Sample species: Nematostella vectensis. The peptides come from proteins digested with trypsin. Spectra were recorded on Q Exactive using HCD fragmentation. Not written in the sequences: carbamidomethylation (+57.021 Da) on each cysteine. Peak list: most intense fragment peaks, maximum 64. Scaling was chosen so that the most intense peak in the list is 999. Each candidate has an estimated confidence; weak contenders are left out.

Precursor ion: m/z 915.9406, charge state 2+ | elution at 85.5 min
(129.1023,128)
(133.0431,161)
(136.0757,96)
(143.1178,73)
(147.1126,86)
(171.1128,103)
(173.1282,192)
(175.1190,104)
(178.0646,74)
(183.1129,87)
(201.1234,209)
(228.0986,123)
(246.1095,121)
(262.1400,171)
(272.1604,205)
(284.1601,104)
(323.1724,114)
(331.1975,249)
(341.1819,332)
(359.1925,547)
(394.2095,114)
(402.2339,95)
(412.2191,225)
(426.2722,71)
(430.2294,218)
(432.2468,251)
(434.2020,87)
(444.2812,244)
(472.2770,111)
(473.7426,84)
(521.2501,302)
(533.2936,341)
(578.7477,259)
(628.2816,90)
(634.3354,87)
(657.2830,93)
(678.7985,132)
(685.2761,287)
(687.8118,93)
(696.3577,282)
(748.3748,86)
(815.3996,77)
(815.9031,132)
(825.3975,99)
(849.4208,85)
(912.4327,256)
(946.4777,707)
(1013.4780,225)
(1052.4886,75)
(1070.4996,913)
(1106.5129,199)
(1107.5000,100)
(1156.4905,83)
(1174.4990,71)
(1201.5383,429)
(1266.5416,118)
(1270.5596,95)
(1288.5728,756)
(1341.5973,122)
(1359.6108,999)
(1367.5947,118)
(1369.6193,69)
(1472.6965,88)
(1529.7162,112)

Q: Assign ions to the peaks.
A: y1 (147.1126) | y2 (262.1400) | y4 (432.2468) | y5 (533.2936) | y6 (696.3577) | y7 (825.3975) | y8 (912.4327) | y9 (1013.4780) | y10 (1070.4996) | y11 (1201.5383) | y12 (1288.5728) | y13 (1359.6108) | y14 (1472.6965) | y15 (1529.7162) | b2 (201.1234) | b4 (359.1925) | b5 (472.2770) | y1-H2O (129.1023) | y10-H2O (1052.4886) | y12-H2O (1270.5596) | y13-H2O (1341.5973) | b2-H2O (183.1129) | b3-H2O (284.1601) | b4-H2O (341.1819) | a2 (173.1282) | a4 (331.1975) | a5 (444.2812) | int GI-CO (143.1178) | int GI (171.1128) | int STG-H2O (228.0986) | int STG (246.1095) | int TGI (272.1604) | immonium Y (136.0757)

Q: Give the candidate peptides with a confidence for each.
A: ISTGIASMGTSEYTGLDK (confidence 99%)

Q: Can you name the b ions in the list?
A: b2, b4 and b5.